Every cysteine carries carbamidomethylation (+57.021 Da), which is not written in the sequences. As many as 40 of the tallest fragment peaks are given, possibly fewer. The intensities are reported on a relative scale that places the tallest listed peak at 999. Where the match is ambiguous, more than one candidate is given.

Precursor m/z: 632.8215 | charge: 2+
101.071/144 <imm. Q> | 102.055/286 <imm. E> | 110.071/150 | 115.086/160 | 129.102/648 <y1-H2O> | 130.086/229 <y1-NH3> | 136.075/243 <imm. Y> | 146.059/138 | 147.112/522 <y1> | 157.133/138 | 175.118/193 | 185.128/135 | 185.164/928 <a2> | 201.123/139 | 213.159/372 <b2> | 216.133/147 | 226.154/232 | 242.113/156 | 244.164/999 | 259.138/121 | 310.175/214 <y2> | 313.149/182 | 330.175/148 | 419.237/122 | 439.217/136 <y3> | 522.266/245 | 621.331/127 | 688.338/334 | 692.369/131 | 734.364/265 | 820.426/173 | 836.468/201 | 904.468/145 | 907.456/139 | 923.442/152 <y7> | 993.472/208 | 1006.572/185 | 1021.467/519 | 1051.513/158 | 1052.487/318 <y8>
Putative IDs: {"LVEEQQVEYK": 0.99}
PTMs: none
Theoretical neutral mass: 1263.6347 Da
Share of listed intensity explained: 41%
Backbone bonds with an ion: 5 of 9
Species: Sparus aurata
Observed mass: 1263.628 Da
Order taken from the database: L1-V2, E4-V7

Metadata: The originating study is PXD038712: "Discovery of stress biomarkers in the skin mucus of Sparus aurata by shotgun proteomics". The sample is from Sparus aurata. Sample details: material: skin mucus; treatment: hypoxia. The peptides result from digestion with trypsin. Data were collected on Q Exactive.